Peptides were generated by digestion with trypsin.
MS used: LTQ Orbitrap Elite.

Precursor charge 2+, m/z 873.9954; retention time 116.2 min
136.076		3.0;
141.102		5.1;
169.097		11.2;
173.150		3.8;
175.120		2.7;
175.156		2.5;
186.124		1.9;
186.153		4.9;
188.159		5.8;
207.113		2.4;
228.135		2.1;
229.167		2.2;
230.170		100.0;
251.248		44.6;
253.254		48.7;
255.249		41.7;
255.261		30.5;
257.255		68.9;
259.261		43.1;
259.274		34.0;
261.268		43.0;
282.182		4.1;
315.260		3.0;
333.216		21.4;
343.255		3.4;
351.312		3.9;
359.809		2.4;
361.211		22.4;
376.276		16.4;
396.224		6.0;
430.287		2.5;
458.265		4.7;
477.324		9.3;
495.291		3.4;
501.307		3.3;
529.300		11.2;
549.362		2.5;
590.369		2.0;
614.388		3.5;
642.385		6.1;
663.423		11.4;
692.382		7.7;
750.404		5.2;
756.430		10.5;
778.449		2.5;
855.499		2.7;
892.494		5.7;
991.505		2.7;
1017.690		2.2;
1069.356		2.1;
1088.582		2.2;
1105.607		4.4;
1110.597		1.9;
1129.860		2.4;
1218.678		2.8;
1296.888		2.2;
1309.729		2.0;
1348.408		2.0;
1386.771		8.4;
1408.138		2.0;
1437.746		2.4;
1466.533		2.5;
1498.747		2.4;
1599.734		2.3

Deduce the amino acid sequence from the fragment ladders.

The precursor is at m/z 873.9954, its charge is 2+, and its neutral mass is 1745.976 Da.

Here is the y series, read from the C-terminus and starting from water plus a proton (19.018):
y1 376.276: +357.258 = K(+229.16)
y2 477.324: +101.048 = T
y ion 663.423: +186.099 = tentatively W, or S + V, order unknown
y ion 778.449: +115.026 = D
y ion 892.494: +114.045 = N
y ion 1105.607: +213.113 = tentatively G + R, or N + V, order unknown
y ion 1218.678: +113.071 = L/I
y ion 1386.771: +168.093 = tentatively A + P, order unknown
Step from the final y ion to the whole peptide (MH+): 360.21 = M with the terminal +229.16

Beginning at a proton (1.007), read the b ions from the N-terminus:
b1 361.211: +360.204 = M with the terminal +229.16
b2 458.265: +97.054 = P
b3 529.300: +71.035 = A
b4 642.385: +113.085 = L/I
b5 756.430: +114.045 = N
b6 855.499: +99.069 = V

Partial sequence: (tmt)-MPALNVND[186.099]TK(tmt). Read L as L or I.

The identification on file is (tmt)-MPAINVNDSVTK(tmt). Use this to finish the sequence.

- SV: calculated 186.100, observed 186.099
The peptide's calculated mass is 1745.975 Da.

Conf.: 99%
What each peak is:
230.170,intact tag
361.211,b1
333.216,a1
376.276,y1
663.423,y4
529.300,b3
756.430,b5
477.324,y2
1386.771,y11
642.385,b4
396.224,internal PAIN
892.494,y6
458.265,b2
1105.607,y8
282.182,internal PAI
614.388,a4
495.291,internal PAINV
501.307,a3
1218.678,y9
855.499,b6
778.449,y5
1088.582,y8-NH3